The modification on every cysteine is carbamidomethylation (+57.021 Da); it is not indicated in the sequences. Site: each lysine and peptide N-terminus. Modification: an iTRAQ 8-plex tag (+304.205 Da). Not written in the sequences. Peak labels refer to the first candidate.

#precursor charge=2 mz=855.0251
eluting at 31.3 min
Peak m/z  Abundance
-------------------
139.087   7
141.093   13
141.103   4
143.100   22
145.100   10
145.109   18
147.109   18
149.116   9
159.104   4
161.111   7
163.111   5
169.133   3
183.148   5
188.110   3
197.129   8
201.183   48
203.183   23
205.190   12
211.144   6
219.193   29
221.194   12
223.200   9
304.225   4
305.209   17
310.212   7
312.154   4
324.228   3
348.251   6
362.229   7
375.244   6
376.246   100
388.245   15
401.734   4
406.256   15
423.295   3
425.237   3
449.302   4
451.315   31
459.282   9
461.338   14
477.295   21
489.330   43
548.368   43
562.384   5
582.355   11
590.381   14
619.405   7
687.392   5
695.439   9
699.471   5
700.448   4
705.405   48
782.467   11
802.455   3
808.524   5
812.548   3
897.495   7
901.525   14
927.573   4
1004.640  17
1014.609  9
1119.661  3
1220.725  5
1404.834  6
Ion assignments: 305.21 [whole tag] | 310.21 [PVI internal] | 312.15 [DPV internal] | 406.26 [b1] | 423.30 [PVII internal] | 425.24 [IDPV internal] | 449.30 [a2] | 451.32 [y1] | 459.28 [b2-H2O] | 477.30 [b2] | 562.38 [a3] | 582.36 [y2] | 590.38 [b3] | 687.39 [b4-H2O] | 695.44 [y3] | 705.41 [b4] | 802.46 [b5] | 808.52 [y4] | 901.53 [b6] | 1004.64 [y6] | 1014.61 [b7] | 1119.66 [y7]
Leading candidate: TAIDPVIIMK - firm
Chemical formula: C64[13C]14H137N17[15N]2O20S; Calculated monoisotopic mass: 1708.0418 Da; Mass error: -3.6 ppm; Intensity explained: 31%; Bonds covered: 9 of 9; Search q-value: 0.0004; Taxon: Microcystis aeruginosa; Order taken from the database: none

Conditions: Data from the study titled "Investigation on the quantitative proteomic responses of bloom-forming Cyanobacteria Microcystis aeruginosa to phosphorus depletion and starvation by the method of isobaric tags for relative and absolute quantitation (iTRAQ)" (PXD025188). Sampled organism(s): Microcystis aeruginosa. The sample: strain: FACHB-905; material: cells; medium: BG-11 with varied phosphorus; time: 7 days; mixed conditions: phosphorus 5.4 mg/L (2 replicates), 0.054 mg/L (3 replicates), 0 mg/L (3 replicates); fraction: SCX fraction 5. The proteins had been digested by trypsin. Mass spectrometer Q Exactive HF, fragmentation HCD.